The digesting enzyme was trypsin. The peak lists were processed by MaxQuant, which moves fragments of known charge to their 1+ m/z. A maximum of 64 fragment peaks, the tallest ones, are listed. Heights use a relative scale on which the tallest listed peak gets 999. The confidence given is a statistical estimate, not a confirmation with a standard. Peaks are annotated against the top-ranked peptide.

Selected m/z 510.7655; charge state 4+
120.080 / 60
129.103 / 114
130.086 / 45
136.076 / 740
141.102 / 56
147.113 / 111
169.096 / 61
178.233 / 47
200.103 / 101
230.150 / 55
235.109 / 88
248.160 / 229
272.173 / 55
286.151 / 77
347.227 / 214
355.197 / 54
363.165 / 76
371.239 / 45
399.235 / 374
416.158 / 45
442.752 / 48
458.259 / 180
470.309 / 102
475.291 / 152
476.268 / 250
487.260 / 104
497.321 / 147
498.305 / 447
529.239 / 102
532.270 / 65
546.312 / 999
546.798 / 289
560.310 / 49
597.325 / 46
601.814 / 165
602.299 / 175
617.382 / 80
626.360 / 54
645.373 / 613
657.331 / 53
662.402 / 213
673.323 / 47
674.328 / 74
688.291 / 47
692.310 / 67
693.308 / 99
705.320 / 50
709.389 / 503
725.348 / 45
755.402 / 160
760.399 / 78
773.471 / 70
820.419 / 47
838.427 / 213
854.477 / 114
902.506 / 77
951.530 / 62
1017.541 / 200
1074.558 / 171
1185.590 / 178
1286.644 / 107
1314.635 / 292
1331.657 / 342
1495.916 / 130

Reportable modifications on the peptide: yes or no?
Negative.

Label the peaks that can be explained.
147.113 y1 +K
248.160 y2 +T
347.227 y3 +V
475.291 y4 +Q
709.389 y6 +YA
355.197 y6++
838.427 y7 +E
286.151 b2 +RE
399.235 b3 +L
498.305 b4 +V
645.373 b5 +F
773.471 b6 +K
902.506 b7 +E
1017.541 b8 +D
1074.558 b9 +G
601.814 b10++ +Q
1331.657 b11 +E
129.103 y1-H2O
130.086 y1-NH3
230.150 y2-H2O
458.259 y4-NH3
820.419 y7-H2O
442.752 b7-H2O++
1185.590 b10-NH3
1314.635 b11-NH3
657.331 b11-H2O++
371.239 a3
470.309 a4
200.103 internal-AQ
235.109 internal-YA
363.165 internal-YAQ
120.080 immonium F
136.076 immonium Y

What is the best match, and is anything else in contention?
  RELVFKEDGQEYAQVTK | 0.99

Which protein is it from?
Eukaryotic translation initiation factor 4C (LOC118267011, A0A2H1WP48, Spodoptera frugiperda), residues 24 to 40.

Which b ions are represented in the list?
b2, b3, b4, b5, b6, b7, b8, b9, b10 and b11.

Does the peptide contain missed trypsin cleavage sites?
Cleavage did not occur after R1 and K6; the total is 2.